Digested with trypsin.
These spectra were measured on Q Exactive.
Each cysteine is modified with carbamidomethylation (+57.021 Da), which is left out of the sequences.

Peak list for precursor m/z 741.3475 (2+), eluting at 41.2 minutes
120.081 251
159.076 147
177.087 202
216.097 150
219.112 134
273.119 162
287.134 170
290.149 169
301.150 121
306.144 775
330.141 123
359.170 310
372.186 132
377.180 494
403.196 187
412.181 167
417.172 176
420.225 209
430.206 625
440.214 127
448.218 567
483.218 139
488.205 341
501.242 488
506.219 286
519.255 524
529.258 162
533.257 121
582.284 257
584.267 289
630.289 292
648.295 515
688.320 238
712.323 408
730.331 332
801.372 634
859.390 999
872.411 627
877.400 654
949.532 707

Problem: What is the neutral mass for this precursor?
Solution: 1480.680 Da, which is the difference m/z − 1.00728 multiplied by 2.

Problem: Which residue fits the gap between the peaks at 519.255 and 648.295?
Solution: Observed 129.040, residue mass 129.043, matched to glutamate (E).

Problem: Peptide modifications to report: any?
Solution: Modifications to report: none.

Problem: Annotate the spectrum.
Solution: imm F = 120.081, b2 = 159.076, y2 = 177.087, y3-18 = 216.097, int AF = 219.112, int SNA = 273.119, y4-18 = 287.134, int AFA = 290.149, int VSN = 301.150, b3 = 306.144, int SNAG = 330.141, b4-18 = 359.170, int VSNA = 372.186, b4 = 377.180, a5 = 420.225, b5-18 = 430.206, b5 = 448.218, y6-18 = 488.205, b6-18 = 501.242, y6 = 506.219, b6 = 519.255, b7-18 = 630.289, b7 = 648.295, y8-18 = 688.320, b9-18 = 859.390, b9 = 877.400

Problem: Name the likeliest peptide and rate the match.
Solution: SAFAAAEQTVSNAGSA - 0.99

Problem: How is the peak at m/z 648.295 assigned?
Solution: m/z 648.295, ion b7, the first 7 residues (SAFAAAE), charge 1+.

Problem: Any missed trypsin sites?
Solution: None were missed.

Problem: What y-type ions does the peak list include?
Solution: y2 and y6.

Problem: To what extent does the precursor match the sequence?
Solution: Against the calculated m/z of 741.3470, the error is +0.7 ppm.